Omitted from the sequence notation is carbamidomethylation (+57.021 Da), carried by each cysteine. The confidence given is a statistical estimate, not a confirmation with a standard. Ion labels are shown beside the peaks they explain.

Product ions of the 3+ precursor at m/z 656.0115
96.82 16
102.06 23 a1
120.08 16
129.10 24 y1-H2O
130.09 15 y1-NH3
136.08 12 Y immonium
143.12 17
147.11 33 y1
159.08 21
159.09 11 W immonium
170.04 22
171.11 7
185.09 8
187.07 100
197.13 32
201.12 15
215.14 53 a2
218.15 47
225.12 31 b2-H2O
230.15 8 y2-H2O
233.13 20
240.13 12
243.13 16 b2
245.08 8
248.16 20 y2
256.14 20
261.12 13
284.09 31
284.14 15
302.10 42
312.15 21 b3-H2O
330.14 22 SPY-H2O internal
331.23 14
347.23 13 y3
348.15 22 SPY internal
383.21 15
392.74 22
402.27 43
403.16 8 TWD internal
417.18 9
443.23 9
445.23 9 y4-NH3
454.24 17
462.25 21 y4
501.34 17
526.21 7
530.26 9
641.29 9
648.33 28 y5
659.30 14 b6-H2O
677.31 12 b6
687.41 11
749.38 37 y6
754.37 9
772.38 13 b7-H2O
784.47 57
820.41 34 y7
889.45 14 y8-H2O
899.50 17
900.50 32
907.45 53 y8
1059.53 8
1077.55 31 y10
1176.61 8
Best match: EISPYSIVGLSATWDVTK
Match confidence: 99%
Close rivals: nothing close
Modified residues: none | Elemental formula: C90H140N20O29 | Error: +1.6 ppm | Intensity explained: 43% | Bond coverage: 11 of 17 | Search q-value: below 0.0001 | Taxon: Escherichia coli | Order taken from the database: E1-I2, S3-S6, I7-V8, G9-L10

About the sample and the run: The sample derives from Escherichia coli. Conditions of this sample: strain: K-12; material: cell pellet; medium: M9 minimal medium with glucose. Digestion: trypsin. Instrument = Q Exactive Plus; fragmentation = HCD.